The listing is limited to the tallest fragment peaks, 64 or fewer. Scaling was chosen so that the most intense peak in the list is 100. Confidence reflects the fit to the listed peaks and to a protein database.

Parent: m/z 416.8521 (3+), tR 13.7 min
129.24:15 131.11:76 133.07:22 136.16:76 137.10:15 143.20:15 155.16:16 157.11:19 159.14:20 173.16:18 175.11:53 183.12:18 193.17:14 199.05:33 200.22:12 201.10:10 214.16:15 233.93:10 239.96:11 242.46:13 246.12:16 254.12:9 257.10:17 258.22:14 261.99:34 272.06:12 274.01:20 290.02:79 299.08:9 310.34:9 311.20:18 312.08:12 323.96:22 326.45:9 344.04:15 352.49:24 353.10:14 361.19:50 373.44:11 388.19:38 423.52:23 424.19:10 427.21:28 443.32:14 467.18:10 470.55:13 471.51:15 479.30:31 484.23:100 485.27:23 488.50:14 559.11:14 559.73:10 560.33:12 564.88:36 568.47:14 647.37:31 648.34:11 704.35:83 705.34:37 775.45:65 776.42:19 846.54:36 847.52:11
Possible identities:
- LC[Carbamidomethyl]EAAGYGHDR 99%
PTMs: carbamidomethylation on C2
Calculated monoisotopic mass: 1247.5353 Da
Error: -0.7 ppm
Intensity explained: 50%
Bonds covered: 10 of 10
Source protein: Histidine--tRNA ligase (hisS, A0AAX3WJ73)
Residues: 289-299
Organism: Methylorubrum extorquens
Marked peaks:
y1 175.11
y2 290.02
y3 427.21
y4 484.23
y5 647.37
y6 704.35
y7 775.45
y7^2+ 388.19
y8 846.54
y9^2+ 488.50
y10^2+ 568.47
b2 274.01
y1-18 157.11
y4-17 467.18
a2 246.12
immonium Y 136.16
y4 isotope 485.27
y5 isotope 648.34
y6 isotope 705.34
y7 isotope 776.42
y8 isotope 847.52

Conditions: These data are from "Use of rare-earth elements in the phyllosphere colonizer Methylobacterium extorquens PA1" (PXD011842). Species sampled: Methylorubrum extorquens PA1. Protein digestion was performed with trypsin. Spectra from Orbitrap Fusion, fragmentation method HCD. Expect fragment mass errors of up to 0.5 m/z.